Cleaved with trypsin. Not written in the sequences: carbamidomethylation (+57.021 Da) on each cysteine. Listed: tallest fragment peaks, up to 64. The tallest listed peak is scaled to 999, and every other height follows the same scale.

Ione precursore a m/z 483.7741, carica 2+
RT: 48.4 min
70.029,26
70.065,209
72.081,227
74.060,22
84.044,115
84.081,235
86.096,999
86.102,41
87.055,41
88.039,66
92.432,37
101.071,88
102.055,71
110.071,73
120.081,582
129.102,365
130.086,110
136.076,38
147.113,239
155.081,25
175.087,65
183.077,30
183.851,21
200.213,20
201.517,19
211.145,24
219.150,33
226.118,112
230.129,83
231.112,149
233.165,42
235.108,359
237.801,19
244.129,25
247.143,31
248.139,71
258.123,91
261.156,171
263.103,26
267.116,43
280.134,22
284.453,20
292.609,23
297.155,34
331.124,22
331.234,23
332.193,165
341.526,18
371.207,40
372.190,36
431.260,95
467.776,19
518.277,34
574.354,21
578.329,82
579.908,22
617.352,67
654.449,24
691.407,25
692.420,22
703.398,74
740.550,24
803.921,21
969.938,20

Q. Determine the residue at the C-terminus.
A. K, that is, lysine.

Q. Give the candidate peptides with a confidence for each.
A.
1. QFLFVANK: firm

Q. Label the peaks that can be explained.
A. 72.081 (imm(V)), 84.044 (imm(Q-NH3)), 84.081 (imm(K-NH3)), 86.096 (imm(L/I)), 87.055 (imm(N)), 101.071 (a1), 120.081 (imm(F)), 129.102 (y1-H2O), 130.086 (y1-NH3), 147.113 (y1), 219.150 (internal FV-CO), 244.129 (y2-NH3), 247.143 (internal FV), 248.139 (a2), 258.123 (b2-H2O), 261.156 (y2), 332.193 (y3), 371.207 (b3-H2O), 372.190 (b3-NH3), 431.260 (y4), 518.277 (b4-H2O), 578.329 (y5), 691.407 (y6)